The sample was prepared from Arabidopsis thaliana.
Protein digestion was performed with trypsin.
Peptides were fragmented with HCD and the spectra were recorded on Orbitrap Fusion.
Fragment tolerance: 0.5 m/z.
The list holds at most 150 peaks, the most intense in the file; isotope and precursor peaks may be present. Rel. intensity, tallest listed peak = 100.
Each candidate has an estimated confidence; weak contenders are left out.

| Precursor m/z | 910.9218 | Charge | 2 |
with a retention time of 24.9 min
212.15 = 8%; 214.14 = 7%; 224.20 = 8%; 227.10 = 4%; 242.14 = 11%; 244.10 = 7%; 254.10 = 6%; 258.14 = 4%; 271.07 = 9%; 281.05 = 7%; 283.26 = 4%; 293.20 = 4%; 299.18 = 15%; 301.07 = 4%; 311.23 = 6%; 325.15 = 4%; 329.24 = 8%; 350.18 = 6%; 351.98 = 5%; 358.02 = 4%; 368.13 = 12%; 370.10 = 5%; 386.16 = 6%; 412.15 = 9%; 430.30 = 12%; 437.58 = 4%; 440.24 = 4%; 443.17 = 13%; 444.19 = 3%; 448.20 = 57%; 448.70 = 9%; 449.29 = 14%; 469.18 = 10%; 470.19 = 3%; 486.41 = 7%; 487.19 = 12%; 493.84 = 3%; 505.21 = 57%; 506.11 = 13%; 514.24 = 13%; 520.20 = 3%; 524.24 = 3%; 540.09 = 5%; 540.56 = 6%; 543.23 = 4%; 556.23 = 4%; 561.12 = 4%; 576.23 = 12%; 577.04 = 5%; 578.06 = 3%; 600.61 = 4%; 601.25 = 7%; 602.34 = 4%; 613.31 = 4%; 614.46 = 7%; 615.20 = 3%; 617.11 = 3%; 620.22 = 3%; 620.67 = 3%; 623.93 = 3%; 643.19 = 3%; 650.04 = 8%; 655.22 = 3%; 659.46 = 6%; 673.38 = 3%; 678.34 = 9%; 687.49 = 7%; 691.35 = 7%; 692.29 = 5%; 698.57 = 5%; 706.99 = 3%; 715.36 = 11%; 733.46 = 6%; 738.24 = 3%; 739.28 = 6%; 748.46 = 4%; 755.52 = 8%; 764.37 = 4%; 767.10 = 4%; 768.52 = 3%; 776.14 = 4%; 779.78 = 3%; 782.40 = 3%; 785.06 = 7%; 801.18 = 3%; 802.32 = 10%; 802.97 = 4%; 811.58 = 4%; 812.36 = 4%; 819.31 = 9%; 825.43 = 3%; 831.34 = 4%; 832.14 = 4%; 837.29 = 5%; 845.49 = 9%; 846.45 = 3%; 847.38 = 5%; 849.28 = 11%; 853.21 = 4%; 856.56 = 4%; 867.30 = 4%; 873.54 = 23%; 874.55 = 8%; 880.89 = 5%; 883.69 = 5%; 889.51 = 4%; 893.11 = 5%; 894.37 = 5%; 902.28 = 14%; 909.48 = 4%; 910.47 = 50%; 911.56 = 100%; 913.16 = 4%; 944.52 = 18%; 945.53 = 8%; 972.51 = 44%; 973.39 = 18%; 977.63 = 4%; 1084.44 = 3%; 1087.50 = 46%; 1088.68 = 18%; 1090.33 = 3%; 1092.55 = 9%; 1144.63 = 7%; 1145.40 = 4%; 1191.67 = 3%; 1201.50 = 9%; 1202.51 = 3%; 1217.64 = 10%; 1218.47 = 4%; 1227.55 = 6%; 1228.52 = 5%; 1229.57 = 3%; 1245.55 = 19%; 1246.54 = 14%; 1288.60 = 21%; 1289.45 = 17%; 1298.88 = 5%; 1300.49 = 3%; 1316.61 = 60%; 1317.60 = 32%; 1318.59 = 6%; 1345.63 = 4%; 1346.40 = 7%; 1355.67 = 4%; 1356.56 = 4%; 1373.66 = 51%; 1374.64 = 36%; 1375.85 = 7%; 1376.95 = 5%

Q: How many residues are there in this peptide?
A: It contains 17 residues.

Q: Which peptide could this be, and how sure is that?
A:
#1 ETLVDEDANTDLGVSDK (90%)

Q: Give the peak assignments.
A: y4-18 (430.30), b4 (443.17), b4 M+1 (444.19), y4 (448.20), y5-18 (487.19), y5 (505.21), y5 M+1 (506.11), y6-17 (601.25), b6 (687.49), y7-18 (715.36), y7 (733.46), b7 (802.32), b8 (873.54), b8 M+1 (874.55), b12 (1316.61), b12 M+1 (1317.60), b13-18 (1355.67), b13-17 (1356.56), b13 (1373.66), b13 M+1 (1374.64)

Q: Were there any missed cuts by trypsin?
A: No site was missed.

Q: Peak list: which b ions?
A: b4, b6, b7, b8, b12 and b13.

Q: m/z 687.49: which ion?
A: The peak at m/z 687.49 comes from b6, that is, the first 6 residues (ETLVDE), charge 1+.